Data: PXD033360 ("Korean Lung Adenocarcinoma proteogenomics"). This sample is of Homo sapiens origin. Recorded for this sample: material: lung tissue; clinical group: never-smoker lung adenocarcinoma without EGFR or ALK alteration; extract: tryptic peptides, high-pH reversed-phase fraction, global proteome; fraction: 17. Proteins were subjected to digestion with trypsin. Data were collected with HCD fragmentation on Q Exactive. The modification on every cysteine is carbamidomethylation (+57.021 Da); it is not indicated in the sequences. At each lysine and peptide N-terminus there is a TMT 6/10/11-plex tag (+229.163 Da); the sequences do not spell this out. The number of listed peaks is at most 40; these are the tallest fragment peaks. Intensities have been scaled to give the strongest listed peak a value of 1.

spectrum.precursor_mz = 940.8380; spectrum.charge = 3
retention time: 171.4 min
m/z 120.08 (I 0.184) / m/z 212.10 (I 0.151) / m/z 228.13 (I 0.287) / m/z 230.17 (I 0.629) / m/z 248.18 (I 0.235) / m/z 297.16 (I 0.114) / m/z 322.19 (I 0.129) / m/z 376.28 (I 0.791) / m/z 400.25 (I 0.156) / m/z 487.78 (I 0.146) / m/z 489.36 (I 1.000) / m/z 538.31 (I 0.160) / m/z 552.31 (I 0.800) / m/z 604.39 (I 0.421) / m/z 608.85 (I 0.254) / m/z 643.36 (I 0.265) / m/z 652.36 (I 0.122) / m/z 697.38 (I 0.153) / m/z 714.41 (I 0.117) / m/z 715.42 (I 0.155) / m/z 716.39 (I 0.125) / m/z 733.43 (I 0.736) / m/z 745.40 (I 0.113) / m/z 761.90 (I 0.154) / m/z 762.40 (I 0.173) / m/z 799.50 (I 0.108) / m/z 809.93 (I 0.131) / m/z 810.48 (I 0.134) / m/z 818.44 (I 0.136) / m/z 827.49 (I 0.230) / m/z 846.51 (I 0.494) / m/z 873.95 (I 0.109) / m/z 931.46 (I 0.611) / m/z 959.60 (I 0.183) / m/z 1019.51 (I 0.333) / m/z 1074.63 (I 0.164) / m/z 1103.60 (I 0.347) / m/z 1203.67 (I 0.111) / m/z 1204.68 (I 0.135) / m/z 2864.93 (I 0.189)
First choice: RQEAIFELSQGEEDLIEDLK
Confidence: high, 99%
Molecular formula: C118[13C]8H204N28[15N]2O42 | Precursor mass error: -1.3 ppm | Intensity explained: 75% | Bonds covered: 16 of 19 | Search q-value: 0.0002 | Order taken from the database: R1-E3, G11-E12
Fragment assignments:
376.28	y1
489.36	y2
604.39	y3
733.43	y4
846.51	y5
959.60	y6
1074.63	y7
1203.67	y8
322.19	b3++
714.41	b4
827.49	b5
487.78	b6++
1103.60	b7
552.31	b7++
608.85	b8++
652.36	b9++
716.39	b10++
873.95	b13++
931.46	b14++
715.42	y4-H2O
697.38	b4-NH3
799.50	a5
120.08	Imm-F
230.17	tag ion
1204.68	y8 iso1